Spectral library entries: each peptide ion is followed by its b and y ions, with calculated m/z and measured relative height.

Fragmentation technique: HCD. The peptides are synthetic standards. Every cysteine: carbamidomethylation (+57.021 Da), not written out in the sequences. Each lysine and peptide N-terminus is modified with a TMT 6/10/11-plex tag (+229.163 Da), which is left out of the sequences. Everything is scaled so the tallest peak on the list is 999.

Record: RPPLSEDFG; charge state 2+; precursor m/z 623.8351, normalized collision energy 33
223.108 60 y(2)
347.234 20 b(4)++
386.271 80 b(1)
390.750 20 b(5)++
455.271 70 b(6)++
512.785 999 b(7)++
586.319 100 b(8)++
861.399 60 y(8)
909.536 20 b(6)
1024.562 40 b(7)

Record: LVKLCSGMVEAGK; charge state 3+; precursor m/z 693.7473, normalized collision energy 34
343.254 400 b(1)
376.276 440 y(1)
400.294 240 b(3)++
433.297 519 y(2)
442.323 220 b(2)
456.836 220 b(4)++
504.334 719 y(3)
536.851 360 b(5)++
580.367 260 b(6)++
608.878 559 b(7)++
633.377 799 y(4)
674.398 999 b(8)++
723.932 500 b(9)++
732.445 400 y(5)
788.454 659 b(10)++
819.460 180 y(11)++
823.972 320 b(11)++
852.483 80 b(12)++
863.486 100 y(6)
868.994 280 y(12)++
920.507 140 y(7)
1007.539 140 y(8)
1167.570 80 y(9)
1280.654 40 y(10)

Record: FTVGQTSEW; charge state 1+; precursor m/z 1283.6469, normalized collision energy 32
205.097 20 y(1)
334.140 10 y(2)
377.239 500 b(1)
478.286 999 b(2)
522.219 20 y(4)
577.355 779 b(3)
634.376 559 b(4)
707.299 10 y(6)
762.435 859 b(5)
806.368 10 y(7)
863.482 480 b(6)
907.416 20 y(8)
950.514 320 b(7)
1079.557 500 b(8)

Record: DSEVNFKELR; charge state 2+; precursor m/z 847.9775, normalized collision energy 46
175.119 909 y(1)
288.203 609 y(2)
345.197 699 b(1)
432.229 360 b(2)
561.272 999 b(3)
639.858 70 b(7)++
660.340 380 b(4)
774.383 719 b(5)
921.452 130 b(6)
1035.615 190 y(6)
1134.683 180 y(7)
1350.758 340 y(9)
1520.836 130 b(9)